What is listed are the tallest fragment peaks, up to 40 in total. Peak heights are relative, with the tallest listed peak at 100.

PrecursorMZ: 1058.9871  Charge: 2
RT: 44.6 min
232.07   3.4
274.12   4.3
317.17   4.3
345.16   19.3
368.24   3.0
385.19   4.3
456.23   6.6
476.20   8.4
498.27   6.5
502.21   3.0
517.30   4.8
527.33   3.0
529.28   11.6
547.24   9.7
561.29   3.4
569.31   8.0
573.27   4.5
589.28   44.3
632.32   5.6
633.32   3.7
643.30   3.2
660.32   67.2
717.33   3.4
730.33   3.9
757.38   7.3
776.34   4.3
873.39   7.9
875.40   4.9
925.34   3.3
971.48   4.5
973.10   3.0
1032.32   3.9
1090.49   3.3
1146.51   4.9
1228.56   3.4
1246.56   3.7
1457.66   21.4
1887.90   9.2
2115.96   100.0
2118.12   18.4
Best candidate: C(cam)IAMLAPDVSWPDELEDR (0.99)
Molecular formula: C91H141N23O31S2; Calculated mass: 2115.9605 Da; Backbone bonds with an ion: 9 of 17; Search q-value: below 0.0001; Protein: NTF2 superfamily protein (CCNA_01267, A0A0H3C7J4); Location: 25-42; Measured neutral mass: 2115.960 Da; Stretches of unproven order: C1-I2, D8-V9, S10-W11, D13-R18
Peak assignments: 660.32 (b6), 589.28 (b5), 1457.66 (y12), 345.16 (b3), 476.20 (b4), 873.39 (y7), 757.38 (b7), 632.32 (a6), 1146.51 (y9), 971.48 (b9), 776.34 (y6), 274.12 (b2), 561.29 (a5), 1228.56 (y10-NH3), 643.30 (y5-H2O)

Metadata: Source species: Caulobacter vibrioides NA1000. Sample conditions: strain: NA1000; material: whole cells. The protein sample was treated with trypsin for digestion. Data acquired on timsTOF Pro.